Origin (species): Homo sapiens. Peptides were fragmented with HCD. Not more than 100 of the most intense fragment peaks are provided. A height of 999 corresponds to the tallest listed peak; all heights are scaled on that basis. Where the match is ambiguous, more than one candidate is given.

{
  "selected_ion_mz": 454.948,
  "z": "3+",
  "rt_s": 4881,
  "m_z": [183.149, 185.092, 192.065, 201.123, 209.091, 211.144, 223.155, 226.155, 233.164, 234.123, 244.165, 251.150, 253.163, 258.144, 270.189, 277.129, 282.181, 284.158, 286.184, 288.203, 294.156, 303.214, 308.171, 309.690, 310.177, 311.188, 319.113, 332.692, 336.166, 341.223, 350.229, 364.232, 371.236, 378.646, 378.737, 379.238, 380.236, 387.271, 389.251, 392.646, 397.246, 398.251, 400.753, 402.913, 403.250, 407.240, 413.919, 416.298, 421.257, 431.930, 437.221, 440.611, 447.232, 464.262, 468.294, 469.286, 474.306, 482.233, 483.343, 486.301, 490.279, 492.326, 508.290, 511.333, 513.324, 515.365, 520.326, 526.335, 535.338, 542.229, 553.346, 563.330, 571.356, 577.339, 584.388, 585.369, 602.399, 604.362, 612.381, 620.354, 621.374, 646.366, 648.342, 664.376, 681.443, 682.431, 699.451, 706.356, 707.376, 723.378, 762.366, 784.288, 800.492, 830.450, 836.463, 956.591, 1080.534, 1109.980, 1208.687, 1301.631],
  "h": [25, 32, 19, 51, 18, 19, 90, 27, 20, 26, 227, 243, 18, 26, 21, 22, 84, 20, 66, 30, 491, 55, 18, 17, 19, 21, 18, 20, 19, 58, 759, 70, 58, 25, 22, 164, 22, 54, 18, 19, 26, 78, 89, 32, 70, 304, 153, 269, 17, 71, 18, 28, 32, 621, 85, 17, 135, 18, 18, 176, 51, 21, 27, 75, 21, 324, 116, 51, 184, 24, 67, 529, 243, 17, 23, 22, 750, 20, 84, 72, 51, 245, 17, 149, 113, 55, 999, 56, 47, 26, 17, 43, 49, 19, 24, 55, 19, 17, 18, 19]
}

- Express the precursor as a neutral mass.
  1361.822 Da = 3 × (m/z − 1.00728).

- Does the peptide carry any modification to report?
  Yes. Mods: carbamylation on the N-terminus.

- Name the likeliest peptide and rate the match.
  (+43.01)-LHLGVTPSVIRK (confidence 99%)

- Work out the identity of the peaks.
  int PS	185.092
int VT	201.123
int HL-CO	223.155
int HL	251.150
int GVT	258.144
int PSV	284.158
y2-NH3	286.184
b2	294.156
y2	303.214
int HLG	308.171
b6++	332.692
y6-H2O++	341.223
y6++	350.229
int PSVI	397.246
y7++	400.753
y11+++	402.913
b3	407.240
y3	416.298
b4	464.262
y4	515.365
y10-H2O++	526.335
y10++	535.338
int PSVIR	553.346
b5	563.330
y5-H2O	584.388
y5-NH3	585.369
y5	602.399
b6-H2O	646.366
b6	664.376
y6-H2O	681.443
y6-NH3	682.431
y6	699.451
y7	800.492
b8-H2O	830.450
y9	956.591